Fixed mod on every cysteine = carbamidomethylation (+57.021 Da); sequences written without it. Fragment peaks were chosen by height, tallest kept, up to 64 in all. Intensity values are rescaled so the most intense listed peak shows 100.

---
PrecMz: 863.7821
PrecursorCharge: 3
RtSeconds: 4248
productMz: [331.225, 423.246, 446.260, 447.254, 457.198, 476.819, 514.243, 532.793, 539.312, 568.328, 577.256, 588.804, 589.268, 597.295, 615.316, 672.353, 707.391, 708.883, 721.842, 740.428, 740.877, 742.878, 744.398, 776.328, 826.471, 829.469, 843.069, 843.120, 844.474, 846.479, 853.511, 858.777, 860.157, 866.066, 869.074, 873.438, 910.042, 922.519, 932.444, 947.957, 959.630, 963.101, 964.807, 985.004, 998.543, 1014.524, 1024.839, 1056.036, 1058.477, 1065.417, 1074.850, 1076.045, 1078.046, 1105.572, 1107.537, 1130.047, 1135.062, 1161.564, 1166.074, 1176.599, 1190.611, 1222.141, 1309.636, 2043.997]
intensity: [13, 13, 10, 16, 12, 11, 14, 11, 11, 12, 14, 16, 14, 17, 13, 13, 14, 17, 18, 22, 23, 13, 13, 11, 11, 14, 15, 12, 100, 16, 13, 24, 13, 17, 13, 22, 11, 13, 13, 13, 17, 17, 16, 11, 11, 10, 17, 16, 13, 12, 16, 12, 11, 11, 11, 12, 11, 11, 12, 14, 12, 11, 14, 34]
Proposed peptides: {"KLIDNGVLCVTEAANM(ox)PSTLDAIK": 0.90}
PTMs: oxidation on M16; Molecular formula: C110H189N29O38S2; Calculated mass: 2588.3190 Da; Cleavages seen: 7 of 23; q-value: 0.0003; Residues the ladder does not order: K1-V7, C9-A13, N15-M16, P17-L20, A22-K24
Interpreted peaks: 844.474 y8+, 740.428 b7+, 873.438 b16++, 588.804 y11++, 1176.599 y11+, 615.316 y12-H2O++, 853.511 b8+, 742.878 b14++, 1166.074 y22-NH3++, 1130.047 b21++, 1105.572 y10+, 826.471 y8-H2O+, 446.260 y4+

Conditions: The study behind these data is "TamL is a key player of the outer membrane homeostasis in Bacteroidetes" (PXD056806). This sample is of Flavobacterium johnsoniae origin. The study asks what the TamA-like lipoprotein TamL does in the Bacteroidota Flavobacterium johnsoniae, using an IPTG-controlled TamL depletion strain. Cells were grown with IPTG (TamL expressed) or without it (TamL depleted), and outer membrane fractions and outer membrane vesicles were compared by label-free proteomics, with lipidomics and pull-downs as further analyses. Conditions of this sample: medium: CYE medium. Peptides were generated by digestion with trypsin. Instrument: timsTOF Pro.